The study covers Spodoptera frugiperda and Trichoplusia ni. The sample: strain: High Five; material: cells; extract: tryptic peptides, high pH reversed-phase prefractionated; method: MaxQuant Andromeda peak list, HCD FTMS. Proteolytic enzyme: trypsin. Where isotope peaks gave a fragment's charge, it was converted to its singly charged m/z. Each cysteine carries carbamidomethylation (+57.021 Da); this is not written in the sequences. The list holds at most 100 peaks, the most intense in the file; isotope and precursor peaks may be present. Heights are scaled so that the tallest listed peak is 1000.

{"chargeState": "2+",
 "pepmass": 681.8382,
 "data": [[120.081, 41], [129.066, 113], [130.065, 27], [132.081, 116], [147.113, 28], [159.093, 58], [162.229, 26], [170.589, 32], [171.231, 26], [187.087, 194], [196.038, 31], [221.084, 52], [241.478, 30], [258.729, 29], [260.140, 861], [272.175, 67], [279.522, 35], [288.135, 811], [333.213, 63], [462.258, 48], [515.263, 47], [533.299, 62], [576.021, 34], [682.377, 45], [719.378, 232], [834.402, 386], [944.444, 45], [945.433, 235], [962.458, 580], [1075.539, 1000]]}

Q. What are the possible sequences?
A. TWIQDWAESVK (0.99)

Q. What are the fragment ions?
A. 147.113 is y1, 159.093 is imm(W), 260.140 is a2, 288.135 is b2, 333.213 is y3, 462.258 is y4, 533.299 is y5, 719.378 is y6, 834.402 is y7, 944.444 is y8-H2O, 945.433 is y8-NH3, 962.458 is y8, 1075.539 is y9

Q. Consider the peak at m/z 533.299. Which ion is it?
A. m/z 533.299 is assigned as y5, that is, the last 5 residues (AESVK), charge 1+.

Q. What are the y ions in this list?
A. y1, y3, y4, y5, y6, y7, y8 and y9.

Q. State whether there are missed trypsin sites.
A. None were missed.

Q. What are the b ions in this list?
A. b2.